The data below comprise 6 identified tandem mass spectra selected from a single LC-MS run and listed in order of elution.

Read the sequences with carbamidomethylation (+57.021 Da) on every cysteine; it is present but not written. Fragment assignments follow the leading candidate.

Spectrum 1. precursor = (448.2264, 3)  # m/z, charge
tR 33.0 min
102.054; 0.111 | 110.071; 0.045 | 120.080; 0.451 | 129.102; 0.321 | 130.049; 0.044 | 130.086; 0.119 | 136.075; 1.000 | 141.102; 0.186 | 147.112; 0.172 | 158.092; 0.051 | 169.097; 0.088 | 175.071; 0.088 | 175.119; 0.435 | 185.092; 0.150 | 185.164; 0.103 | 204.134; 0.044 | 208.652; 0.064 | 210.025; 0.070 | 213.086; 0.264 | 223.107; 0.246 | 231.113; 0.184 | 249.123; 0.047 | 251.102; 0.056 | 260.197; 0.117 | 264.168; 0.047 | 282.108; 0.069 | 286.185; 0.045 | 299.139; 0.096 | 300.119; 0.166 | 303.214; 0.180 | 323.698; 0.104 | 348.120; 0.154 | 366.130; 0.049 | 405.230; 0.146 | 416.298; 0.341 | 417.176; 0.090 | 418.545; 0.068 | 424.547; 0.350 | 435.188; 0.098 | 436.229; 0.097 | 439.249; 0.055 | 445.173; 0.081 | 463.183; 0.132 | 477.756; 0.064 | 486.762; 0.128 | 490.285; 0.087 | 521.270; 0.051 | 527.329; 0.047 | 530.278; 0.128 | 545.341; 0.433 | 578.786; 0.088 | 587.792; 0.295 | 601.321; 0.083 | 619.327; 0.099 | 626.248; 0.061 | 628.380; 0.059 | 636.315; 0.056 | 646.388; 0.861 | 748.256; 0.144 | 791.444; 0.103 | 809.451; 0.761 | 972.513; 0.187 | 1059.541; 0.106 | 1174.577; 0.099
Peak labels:
mz,ion
136.08,Y immonium
646.39,y5
809.45,y6
175.12,y1
545.34,y4
424.55,y10^3
416.30,y3
587.79,y9^2
213.09,int. PD
223.11,int. SY-CO
972.51,y7
141.10,a2
303.21,y2
300.12,int. PDS
348.12,int. DSY-H2O
185.09,int. PD-CO
405.23,y6^2
463.18,int. PDSY
486.76,y7^2
530.28,y8^2
102.05,E immonium
1059.54,y8
323.70,y5^2
791.44,y6-H2O
1174.58,y9
578.79,y9-H2O^2
169.10,b2
282.11,int. PDS-H2O
208.65,y3^2
477.76,y7-H2O^2
626.25,int. PDSYY
628.38,y5-H2O
636.32,y10^2
251.10,int. SY
521.27,y8-H2O^2
158.09,y1-NH3
366.13,int. DSY
527.33,y4-H2O
264.17,y4-H2O^2
286.19,y2-NH3
Leading candidate: APDSYYTELKR
Assignment confidence: 0.99
From protein: Aminotransferase class I/classII large domain-containing protein (KIW84_053899, A0A9D4WRM8)

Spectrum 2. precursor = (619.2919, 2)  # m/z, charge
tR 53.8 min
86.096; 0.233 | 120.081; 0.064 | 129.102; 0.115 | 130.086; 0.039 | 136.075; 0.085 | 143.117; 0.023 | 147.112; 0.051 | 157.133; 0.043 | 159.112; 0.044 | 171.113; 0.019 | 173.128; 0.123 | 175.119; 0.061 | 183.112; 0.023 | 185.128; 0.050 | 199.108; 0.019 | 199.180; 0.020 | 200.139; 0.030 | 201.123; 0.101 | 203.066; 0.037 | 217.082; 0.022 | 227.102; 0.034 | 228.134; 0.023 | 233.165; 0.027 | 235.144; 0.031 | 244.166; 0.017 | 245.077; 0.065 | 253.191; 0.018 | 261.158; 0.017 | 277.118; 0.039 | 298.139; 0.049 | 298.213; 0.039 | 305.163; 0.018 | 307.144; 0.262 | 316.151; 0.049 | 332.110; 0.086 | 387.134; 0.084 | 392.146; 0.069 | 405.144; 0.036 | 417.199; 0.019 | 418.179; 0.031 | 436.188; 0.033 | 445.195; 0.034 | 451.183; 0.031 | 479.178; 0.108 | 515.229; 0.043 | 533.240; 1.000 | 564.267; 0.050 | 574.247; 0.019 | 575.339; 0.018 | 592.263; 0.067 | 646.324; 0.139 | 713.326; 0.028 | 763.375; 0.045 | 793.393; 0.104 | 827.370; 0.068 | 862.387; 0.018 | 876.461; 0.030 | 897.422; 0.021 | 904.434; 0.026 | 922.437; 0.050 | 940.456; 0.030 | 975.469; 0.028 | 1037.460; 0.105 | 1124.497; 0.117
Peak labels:
mz,ion
533.24,y4
307.14,y2
86.10,L/I immonium
646.32,y5
173.13,a2
1124.50,y9
129.10,y1-H2O
479.18,int. SDEF
1037.46,y8
793.39,y6
201.12,b2
332.11,int. SDE
387.13,int. PEC
392.15,int. DEF
592.26,b5
245.08,int. DE
120.08,F immonium
147.11,y1
922.44,y7
564.27,a5
298.14,b3-H2O
316.15,b3
515.23,y4-H2O
130.09,y1-NH3
277.12,int. EF
203.07,int. SD
227.10,int. PE
445.20,b4
436.19,y3
418.18,y3-H2O
233.17,int. FI-CO
904.43,y7-H2O
183.11,b2-H2O
217.08,int. DE-CO
199.11,int. PE-CO
574.25,b5-H2O
417.20,a4
261.16,int. FI
Leading candidate: ISDEFIPECK
Assignment confidence: 0.99

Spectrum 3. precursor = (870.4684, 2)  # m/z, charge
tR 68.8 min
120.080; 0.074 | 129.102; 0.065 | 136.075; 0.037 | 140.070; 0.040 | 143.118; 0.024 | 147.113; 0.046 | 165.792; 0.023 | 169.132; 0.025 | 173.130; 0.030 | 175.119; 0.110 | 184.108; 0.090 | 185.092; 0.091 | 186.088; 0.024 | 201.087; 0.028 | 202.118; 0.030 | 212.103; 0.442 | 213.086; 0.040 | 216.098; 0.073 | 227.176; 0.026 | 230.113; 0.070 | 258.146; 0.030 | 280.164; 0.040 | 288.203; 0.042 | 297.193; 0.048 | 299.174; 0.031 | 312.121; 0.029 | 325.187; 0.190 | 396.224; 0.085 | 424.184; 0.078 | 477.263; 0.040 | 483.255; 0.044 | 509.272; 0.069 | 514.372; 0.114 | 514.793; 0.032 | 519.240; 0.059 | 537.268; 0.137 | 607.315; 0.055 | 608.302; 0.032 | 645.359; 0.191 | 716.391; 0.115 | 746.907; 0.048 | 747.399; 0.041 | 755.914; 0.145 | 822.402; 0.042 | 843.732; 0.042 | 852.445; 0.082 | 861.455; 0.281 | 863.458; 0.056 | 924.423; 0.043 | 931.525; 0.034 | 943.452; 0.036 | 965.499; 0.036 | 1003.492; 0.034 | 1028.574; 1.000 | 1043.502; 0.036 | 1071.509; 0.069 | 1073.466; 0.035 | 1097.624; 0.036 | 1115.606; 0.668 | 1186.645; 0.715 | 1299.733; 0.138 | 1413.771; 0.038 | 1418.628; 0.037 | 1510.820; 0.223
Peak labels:
mz,ion
1028.57,y9
1186.65,y11
1115.61,y10
212.10,b2-H2O
861.46,precursor-H2O^2
1510.82,y14
325.19,int. PNI
755.91,y14^2
1299.73,y12
537.27,b5-NH3
514.37,y4
175.12,y1
185.09,int. SP
396.22,int. PNIA
424.18,b4-NH3
216.10,int. SQ
230.11,b2
607.32,b6-H2O
746.91,y14-H2O^2
483.26,int. PNIAS
288.20,y2
747.40,y14-NH3^2
213.09,b2-NH3
1413.77,y13
931.53,y8
608.30,b6-NH3
514.79,y9^2
299.17,a3
202.12,a2
227.18,int. IL
Leading candidate: QTPNIASPSSQDILIR
Assignment confidence: 0.99
From protein: Protein root UVB sensitive 6 (KIW84_040022, A0A9D4X413)

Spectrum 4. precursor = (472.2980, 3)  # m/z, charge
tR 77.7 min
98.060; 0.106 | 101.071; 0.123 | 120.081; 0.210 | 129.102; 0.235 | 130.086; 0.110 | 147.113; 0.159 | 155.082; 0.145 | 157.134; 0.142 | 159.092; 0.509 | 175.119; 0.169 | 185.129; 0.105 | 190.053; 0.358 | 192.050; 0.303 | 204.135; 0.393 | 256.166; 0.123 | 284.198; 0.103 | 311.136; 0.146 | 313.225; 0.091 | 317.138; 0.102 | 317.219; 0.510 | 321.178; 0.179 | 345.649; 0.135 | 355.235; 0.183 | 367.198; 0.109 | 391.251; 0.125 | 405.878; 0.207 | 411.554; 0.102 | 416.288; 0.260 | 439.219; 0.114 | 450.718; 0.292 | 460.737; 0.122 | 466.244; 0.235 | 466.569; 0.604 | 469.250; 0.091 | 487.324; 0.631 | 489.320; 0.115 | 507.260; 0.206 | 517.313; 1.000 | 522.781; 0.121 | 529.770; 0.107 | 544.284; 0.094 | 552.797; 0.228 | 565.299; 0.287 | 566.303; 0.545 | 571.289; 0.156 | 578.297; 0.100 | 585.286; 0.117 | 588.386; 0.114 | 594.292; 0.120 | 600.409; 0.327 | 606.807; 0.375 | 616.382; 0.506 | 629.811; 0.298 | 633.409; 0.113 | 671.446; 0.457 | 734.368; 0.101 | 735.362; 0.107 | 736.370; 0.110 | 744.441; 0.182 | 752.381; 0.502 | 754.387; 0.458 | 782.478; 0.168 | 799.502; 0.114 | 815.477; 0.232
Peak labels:
mz,ion
517.31,b5
487.32,y5
317.22,y3
616.38,b6
671.45,y7
204.14,y2
600.41,y6
416.29,y4
129.10,y1-H2O
815.48,b8
120.08,F immonium
355.24,int. AIAV
744.44,b7
782.48,y8-NH3
147.11,y1
101.07,Q immonium
256.17,int. AIA
489.32,a5
588.39,a6
799.50,y8
130.09,y1-NH3
284.20,int. IAV
313.23,b3
Leading candidate: KAIGFVQAIAVIGK
Assignment confidence: 0.99
From protein: Uncharacterized protein (KIW84_034204, A0A9D4Y2V5)

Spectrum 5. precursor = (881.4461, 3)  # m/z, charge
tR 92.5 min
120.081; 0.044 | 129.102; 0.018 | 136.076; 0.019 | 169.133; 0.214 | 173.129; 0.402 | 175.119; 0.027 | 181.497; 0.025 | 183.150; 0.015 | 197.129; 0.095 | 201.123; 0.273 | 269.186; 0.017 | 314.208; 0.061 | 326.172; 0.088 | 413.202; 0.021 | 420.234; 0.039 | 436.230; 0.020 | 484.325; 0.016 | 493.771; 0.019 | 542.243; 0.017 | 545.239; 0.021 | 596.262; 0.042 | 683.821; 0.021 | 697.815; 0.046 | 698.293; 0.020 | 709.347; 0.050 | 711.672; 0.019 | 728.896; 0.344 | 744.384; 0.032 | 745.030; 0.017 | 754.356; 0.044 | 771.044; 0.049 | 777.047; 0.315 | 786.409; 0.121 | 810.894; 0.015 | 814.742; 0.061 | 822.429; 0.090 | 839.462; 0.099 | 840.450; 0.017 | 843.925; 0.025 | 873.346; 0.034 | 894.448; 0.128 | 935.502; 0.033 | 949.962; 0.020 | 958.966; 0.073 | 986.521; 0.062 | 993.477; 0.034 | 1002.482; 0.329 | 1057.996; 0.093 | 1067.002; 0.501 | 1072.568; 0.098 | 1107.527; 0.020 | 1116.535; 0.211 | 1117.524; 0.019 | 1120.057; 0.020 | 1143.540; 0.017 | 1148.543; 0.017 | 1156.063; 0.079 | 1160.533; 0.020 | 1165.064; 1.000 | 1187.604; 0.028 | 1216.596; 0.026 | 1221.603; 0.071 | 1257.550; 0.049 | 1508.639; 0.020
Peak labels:
mz,ion
1165.06,y20^2
1067.00,y18^2
173.13,a2
728.90,y12^2
1002.48,y17^2
777.05,y20^3
201.12,b2
169.13,int. PV-CO
1116.54,y19^2
894.45,y15^2
786.41,y13^2
1072.57,y9
197.13,int. PV
1058.00,y18-H2O^2
822.43,y7
326.17,int. PVE
1156.06,y20-H2O^2
958.97,y16^2
1221.60,y21^2
814.74,y21^3
314.21,b3
709.35,y6
120.08,F immonium
596.26,y5
993.48,y17-H2O^2
935.50,y8
1187.60,y10
175.12,y1
843.93,y14^2
413.20,int. PVES
436.23,y4
1107.53,y19-H2O^2
949.96,y16-H2O^2
542.24,int. PVESE
Leading candidate: SLLPVESETDDLRDHIIICGFGR
Assignment confidence: 0.99
From protein: K(+) efflux antiporter 2 (KIW84_045189, A0A9D4XHX9)

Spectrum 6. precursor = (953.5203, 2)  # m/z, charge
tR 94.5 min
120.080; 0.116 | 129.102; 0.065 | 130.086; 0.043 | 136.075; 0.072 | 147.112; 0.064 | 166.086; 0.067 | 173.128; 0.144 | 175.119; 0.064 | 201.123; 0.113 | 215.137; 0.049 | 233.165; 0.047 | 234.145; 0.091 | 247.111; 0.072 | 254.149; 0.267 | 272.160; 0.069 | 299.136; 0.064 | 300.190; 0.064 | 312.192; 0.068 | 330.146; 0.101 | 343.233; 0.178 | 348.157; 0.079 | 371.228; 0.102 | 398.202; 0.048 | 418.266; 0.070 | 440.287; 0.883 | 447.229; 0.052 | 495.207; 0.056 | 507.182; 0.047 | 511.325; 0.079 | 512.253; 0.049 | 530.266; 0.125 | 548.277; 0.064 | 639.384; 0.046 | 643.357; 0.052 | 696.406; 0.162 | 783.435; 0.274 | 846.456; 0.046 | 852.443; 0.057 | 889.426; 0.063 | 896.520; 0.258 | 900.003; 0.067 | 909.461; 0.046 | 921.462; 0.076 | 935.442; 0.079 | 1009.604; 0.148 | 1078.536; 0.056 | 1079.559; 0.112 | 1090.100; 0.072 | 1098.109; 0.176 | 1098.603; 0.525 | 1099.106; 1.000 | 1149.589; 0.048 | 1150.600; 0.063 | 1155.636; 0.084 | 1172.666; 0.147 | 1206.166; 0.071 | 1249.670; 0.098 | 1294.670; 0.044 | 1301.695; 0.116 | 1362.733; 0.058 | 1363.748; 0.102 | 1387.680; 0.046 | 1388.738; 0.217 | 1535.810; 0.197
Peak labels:
mz,ion
440.29,y4
783.44,y8
254.15,b3-H2O
896.52,y9
1388.74,y13
1535.81,y14
343.23,y3
696.41,y7
1009.60,y10
1172.67,y11
173.13,int. SL-CO
120.08,F immonium
201.12,int. SL
371.23,b4
1155.64,y11-NH3
511.33,y5
136.08,Y immonium
272.16,b3
129.10,y1-H2O
300.19,int. SLV
147.11,y1
639.38,y6
130.09,y1-NH3
Leading candidate: ASLVFSEYLLSGQAPPVK
Assignment confidence: 0.99

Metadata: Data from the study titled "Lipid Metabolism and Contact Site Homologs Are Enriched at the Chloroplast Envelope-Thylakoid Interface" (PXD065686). The sample analysed here came from Lathyrus oleraceus. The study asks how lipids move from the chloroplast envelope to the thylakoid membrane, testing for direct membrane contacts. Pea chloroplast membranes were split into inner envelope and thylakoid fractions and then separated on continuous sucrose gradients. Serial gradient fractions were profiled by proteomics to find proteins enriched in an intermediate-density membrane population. Experimental condition: material: chloroplast membrane fraction; extract: sucrose gradient membrane fraction, in-gel tryptic digest. Cleavage enzyme: trypsin. The data come from Orbitrap Eclipse.